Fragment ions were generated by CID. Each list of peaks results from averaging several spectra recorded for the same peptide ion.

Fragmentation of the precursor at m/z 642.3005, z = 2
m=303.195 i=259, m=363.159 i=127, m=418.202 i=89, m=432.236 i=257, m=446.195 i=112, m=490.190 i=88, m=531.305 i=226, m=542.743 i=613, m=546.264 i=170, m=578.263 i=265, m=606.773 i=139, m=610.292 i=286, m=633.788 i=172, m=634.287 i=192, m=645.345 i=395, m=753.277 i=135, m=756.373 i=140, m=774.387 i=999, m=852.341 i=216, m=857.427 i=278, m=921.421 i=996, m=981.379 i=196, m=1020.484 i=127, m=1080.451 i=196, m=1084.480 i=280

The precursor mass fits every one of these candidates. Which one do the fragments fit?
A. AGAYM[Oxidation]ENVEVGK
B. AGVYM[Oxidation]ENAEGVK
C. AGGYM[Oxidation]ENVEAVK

AGAYM[Oxidation]ENVEVGK, candidate A. Looking at matched b and y ions, we get 15 for A, 6 for B and 2 for C.

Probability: 99%
What each peak is:
y(3)	303.20
b(4)	363.16
y(4)	432.24
b(5)-64	446.20
int. M[Oxidation]ENV	490.19
y(5)	531.31
y(9)^2	542.74
y(10)-64^2	546.26
y(10)^2	578.26
y(11)^2	606.77
p-64^2	610.29
y(6)	645.35
b(7)	753.28
y(7)-18	756.37
y(7)	774.39
b(8)	852.34
y(8)-64	857.43
y(8)	921.42
b(9)	981.38
y(9)-64	1020.48
b(10)	1080.45
y(9)	1084.48